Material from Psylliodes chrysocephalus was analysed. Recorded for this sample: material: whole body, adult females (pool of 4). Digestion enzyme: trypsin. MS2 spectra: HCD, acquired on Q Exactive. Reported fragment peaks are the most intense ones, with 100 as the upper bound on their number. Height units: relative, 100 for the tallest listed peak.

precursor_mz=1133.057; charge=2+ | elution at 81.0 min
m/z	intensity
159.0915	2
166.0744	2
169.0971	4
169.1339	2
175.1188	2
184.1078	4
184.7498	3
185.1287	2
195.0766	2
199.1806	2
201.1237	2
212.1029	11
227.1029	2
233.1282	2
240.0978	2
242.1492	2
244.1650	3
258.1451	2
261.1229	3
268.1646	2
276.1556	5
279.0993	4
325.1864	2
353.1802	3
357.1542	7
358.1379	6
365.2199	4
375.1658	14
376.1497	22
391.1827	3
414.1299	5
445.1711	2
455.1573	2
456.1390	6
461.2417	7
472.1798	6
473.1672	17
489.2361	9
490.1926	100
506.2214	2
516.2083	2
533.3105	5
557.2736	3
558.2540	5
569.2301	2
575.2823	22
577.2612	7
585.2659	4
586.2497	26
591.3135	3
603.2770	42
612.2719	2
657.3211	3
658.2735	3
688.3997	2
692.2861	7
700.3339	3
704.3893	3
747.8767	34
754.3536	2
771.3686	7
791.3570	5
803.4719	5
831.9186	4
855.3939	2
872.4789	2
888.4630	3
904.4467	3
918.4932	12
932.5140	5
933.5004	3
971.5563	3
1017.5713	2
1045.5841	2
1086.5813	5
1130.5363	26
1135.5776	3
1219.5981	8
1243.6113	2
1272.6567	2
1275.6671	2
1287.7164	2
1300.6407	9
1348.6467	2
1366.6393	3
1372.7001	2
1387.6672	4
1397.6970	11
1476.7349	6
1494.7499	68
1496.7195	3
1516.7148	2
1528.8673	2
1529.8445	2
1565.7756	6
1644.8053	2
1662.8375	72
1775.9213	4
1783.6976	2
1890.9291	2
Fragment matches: 276.1556 y2; 391.1827 y3; 577.2612 y4; 692.2861 y5; 791.3570 y6; 904.4467 y7; 1130.5363 y9; 1243.6113 y10; 1300.6407 y11; 1397.6970 y12; 1494.7499 y13; 747.8767 y13 2+; 1565.7756 y14; 1662.8375 y15; 831.9186 y15 2+; 1775.9213 y16; 888.4630 y16 2+; 212.1029 b2; 375.1658 b3; 490.1926 b4; 603.2770 b5; 700.3339 b6; 771.3686 b7; 1135.5776 b11; 258.1451 y2-H2O; 1476.7349 y13-H2O; 195.0766 b2-NH3; 357.1542 b3-H2O; 358.1379 b3-NH3; 472.1798 b4-H2O; 473.1672 b4-NH3; 585.2659 b5-H2O; 586.2497 b5-NH3; 184.1078 a2; 575.2823 a5; 169.0971 int. PA; 227.1029 int. PE; 233.1282 int. PY-CO; 261.1229 int. PY; 268.1646 int. PGL; 279.0993 int. YD; 365.2199 int. PPGL; 376.1497 int. PYD; 489.2361 int. PYDI; 516.2083 int. VDWD; 533.3105 int. PAPPGL; 591.3135 int. PPGLPE; 657.3211 int. PYDIPA; 159.0915 imm W
First choice: NPYDIPAPPGLPEIVDWDEK [very strong]
Modified residues: none
Elemental formula: C105H153N23O33
Monoisotopic mass: 2264.1001 Da
Matched intensity: 80%
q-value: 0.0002
Taxon: Psylliodes chrysocephalus
Residues whose order the peaks leave open: N1-P2, P12-E13, E19-K20